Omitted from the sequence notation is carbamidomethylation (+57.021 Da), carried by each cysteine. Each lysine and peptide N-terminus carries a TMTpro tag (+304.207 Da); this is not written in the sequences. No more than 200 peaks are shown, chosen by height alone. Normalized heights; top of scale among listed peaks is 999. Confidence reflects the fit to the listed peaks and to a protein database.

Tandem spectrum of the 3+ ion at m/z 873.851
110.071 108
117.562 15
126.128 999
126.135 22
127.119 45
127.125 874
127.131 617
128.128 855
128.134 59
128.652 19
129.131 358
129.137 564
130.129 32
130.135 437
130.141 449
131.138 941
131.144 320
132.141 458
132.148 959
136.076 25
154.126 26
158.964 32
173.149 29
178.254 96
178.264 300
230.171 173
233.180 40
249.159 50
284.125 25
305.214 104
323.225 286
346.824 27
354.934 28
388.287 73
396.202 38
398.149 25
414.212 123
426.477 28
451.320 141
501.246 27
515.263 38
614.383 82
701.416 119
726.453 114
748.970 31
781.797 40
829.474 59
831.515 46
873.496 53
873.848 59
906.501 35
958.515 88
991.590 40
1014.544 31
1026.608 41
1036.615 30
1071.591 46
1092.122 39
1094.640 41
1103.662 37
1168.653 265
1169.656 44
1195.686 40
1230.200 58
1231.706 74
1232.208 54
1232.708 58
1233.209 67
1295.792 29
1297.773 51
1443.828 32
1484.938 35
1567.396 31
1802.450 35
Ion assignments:
* 110.071 = H immonium
* 126.128 = reporter
* 126.135 = reporter
* 127.119 = reporter
* 127.125 = reporter
* 127.131 = reporter
* 128.128 = reporter
* 128.134 = reporter
* 129.131 = reporter
* 129.137 = reporter
* 130.129 = reporter
* 130.135 = reporter
* 130.141 = reporter
* 131.138 = reporter
* 131.144 = reporter
* 132.141 = reporter
* 132.148 = reporter
* 136.076 = Y immonium
* 305.214 = intact tag
* 451.320 = y1
* 614.383 = y2
* 701.416 = y3
* 726.453 = b7 2+
* 829.474 = y4
* 831.515 = b9 2+
* 873.848 = p 3+
* 906.501 = b5
* 958.515 = y5
* 1071.591 = y6
* 1168.653 = y7
* 1169.656 = y7 isotope
Suggested sequence: IYHTSIKPLEQSYK (0.99)
Modifications: only the fixed ones
Protein match: Sarcalumenin (Srl, Q7TQ48)
Protein positions: 62-75
Taxon: Mus musculus

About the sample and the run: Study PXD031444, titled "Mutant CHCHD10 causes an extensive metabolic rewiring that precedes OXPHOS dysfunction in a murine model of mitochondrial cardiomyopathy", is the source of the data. Taxon: Mus musculus. Sample details: material: heart. Proteins were cut into peptides with trypsin. Mass spectrometer Orbitrap Fusion Lumos, fragmentation HCD.